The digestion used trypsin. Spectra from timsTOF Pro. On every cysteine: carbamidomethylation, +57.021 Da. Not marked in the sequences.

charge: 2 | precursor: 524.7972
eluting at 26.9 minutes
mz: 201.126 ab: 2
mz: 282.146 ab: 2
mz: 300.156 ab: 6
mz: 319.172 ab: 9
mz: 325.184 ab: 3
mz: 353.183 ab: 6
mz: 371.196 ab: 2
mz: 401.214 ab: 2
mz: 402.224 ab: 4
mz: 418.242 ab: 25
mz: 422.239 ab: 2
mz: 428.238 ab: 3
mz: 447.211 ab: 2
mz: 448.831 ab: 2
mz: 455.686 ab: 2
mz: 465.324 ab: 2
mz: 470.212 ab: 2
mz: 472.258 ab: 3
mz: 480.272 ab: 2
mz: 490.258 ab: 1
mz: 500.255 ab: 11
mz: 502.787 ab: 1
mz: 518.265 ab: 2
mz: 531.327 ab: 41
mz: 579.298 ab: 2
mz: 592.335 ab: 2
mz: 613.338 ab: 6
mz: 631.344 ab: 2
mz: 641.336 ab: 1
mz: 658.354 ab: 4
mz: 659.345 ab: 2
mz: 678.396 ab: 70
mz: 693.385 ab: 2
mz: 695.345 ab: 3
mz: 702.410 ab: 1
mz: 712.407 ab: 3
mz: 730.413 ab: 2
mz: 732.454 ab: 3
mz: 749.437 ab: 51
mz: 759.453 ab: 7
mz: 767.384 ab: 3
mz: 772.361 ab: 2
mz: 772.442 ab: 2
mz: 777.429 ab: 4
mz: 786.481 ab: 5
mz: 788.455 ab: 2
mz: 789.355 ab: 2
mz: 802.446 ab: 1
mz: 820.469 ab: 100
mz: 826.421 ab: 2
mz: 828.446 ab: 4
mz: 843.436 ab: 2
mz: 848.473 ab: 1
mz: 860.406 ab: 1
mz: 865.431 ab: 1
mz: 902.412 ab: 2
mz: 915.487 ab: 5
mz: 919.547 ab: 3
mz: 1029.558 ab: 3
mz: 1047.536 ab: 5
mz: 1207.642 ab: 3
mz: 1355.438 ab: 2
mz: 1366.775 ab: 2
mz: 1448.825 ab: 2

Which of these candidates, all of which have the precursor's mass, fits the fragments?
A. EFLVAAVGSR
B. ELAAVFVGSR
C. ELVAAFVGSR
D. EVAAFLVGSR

EVAAFLVGSR, labeled D.

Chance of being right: 0.99
Assignments:
820.47: y8
678.40: y6
749.44: y7
531.33: y5
418.24: y4
500.26: b5-H2O
319.17: y3
613.34: b6-H2O
353.18: b4-H2O
300.16: b3
402.22: y8-NH3 2+
919.55: y9
712.41: b7-H2O
401.21: y4-NH3
371.20: b4
518.27: b5
282.15: b3-H2O
631.34: b6
201.13: a2
730.41: b7
802.45: y8-H2O